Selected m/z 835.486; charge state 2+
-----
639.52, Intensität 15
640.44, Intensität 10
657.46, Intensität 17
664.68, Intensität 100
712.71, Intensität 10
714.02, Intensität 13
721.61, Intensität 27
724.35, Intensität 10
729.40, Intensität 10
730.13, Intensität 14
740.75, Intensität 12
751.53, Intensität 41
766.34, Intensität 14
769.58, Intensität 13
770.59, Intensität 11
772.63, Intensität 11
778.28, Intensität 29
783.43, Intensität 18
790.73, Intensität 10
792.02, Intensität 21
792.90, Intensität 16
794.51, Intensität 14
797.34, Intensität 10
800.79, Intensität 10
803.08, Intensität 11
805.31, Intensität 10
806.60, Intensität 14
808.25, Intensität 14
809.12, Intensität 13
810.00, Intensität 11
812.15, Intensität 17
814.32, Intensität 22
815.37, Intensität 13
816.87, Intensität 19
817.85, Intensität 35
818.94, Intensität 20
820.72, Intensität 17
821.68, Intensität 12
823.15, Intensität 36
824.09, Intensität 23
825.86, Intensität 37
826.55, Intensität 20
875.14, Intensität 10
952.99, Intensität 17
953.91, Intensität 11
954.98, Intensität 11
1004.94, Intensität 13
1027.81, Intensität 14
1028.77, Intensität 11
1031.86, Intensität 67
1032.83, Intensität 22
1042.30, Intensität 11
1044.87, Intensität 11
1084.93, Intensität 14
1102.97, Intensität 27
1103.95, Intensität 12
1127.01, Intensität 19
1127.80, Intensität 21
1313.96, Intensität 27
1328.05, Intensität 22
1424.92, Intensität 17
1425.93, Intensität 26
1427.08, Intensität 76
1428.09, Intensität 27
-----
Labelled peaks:
| m/z | ion |
|---|---|
| 1031.86 | y9 |
| 1102.97 | y10 |
| 1328.05 | y12 |
| 664.68 | y12++ |
| 721.61 | y13++ |
| 778.28 | y14++ |
| 639.52 | b6 |
| 1313.96 | b12 |
| 1427.08 | b13 |
| 1084.93 | y10-H2O |
| 1032.83 | y9 M+1 |
| 1103.95 | y10 M+1 |
| 1428.09 | b13 M+1 |
Peptide matches:
1) DLNPQAPTHILIIPK [leaning]
2) DINPQAPTHILIIPK [doubtful]
Mass alone cannot separate the I and L versions.
Measured neutral mass: 1668.957 Da

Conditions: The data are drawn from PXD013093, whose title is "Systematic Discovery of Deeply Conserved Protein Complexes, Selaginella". The sample originates from Selaginella moellendorffii. Co-fractionation mass spectrometry of a native protein extract from the spike moss Selaginella moellendorffii to discover conserved protein complexes. One extract from green tissue was separated by size exclusion chromatography and by a triple-column ion exchange series, and each fraction was analysed by LC-MS/MS. Conditions of this sample: run type: fraction series; material: green tissue; extract: native protein extract, size exclusion chromatography; fraction: SEC fraction 26. The proteins underwent trypsin digestion. MS instrument: Orbitrap Fusion Lumos. The fragment scans are low resolution (about ±0.5 m/z).